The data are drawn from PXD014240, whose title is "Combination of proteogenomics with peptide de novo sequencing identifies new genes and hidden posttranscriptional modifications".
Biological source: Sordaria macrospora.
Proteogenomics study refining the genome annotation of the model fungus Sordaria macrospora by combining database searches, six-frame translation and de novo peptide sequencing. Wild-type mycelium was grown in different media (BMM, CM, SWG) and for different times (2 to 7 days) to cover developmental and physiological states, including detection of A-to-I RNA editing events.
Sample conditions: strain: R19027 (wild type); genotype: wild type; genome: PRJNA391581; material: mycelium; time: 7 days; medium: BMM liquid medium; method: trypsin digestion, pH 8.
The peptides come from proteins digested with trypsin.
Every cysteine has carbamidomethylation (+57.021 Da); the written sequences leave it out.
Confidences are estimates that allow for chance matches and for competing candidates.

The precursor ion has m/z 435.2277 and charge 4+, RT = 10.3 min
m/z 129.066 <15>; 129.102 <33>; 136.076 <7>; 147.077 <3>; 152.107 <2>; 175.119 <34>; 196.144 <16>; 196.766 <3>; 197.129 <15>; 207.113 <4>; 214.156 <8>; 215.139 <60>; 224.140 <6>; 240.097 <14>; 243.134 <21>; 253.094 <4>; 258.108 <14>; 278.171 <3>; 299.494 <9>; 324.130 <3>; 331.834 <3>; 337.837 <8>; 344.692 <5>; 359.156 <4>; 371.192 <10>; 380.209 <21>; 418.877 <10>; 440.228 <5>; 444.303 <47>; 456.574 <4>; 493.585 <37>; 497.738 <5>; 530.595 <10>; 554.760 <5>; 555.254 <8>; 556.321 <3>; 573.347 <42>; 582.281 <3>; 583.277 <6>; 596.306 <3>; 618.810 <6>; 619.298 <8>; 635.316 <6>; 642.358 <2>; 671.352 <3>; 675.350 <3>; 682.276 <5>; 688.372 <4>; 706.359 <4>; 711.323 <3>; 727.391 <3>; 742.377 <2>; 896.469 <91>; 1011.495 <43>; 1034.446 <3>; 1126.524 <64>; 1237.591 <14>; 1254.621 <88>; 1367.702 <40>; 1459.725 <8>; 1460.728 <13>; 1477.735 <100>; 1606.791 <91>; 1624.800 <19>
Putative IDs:
1) LEQIKDDHADEIRR (prob. 0.99)
Molecular formula: C72H120N24O26 | Precursor mass error: +0.7 ppm | Share of listed intensity explained: 81% | Cleavages seen: 12 of 13 | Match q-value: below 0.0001 | Protein match: Nucleoprotein TPR/MLP1 domain-containing protein (SMACR_00642, A0A8S8ZY40) | Location: 309-322 | Neutral mass: 1736.882 Da
Peak assignments: y12-H2O+ at 1477.735; y13-H2O+ at 1606.791; y7+ at 896.469; y10+ at 1254.621; y9+ at 1126.524; a2+ at 215.139; y3+ at 444.303; y8+ at 1011.495; y4+ at 573.347; y11+ at 1367.702; y1+ at 175.119; y6++ at 380.209; b2+ at 243.134; y13+ at 1624.800; int EQ-H2O at 240.097; int EQ at 258.108; y10-NH3+ at 1237.591; y10+++ at 418.877; b3+ at 371.192; y7+++ at 299.494; y10-NH3++ at 619.298; y8+++ at 337.837; y9-NH3++ at 555.254; b10++ at 583.277; y10-H2O++ at 618.810; y5++ at 344.692; y8-NH3++ at 497.738; y9-H2O++ at 554.760; y7-NH3++ at 440.228; y11+++ at 456.574; y5+ at 688.372; int KDD at 359.156; int DH at 253.094; y5-NH3+ at 671.352; y11-H2O++ at 675.350; y4-NH3+ at 556.321; int DHA at 324.130; b6+ at 727.391; y4-H2O++ at 278.171; y6-NH3+ at 742.377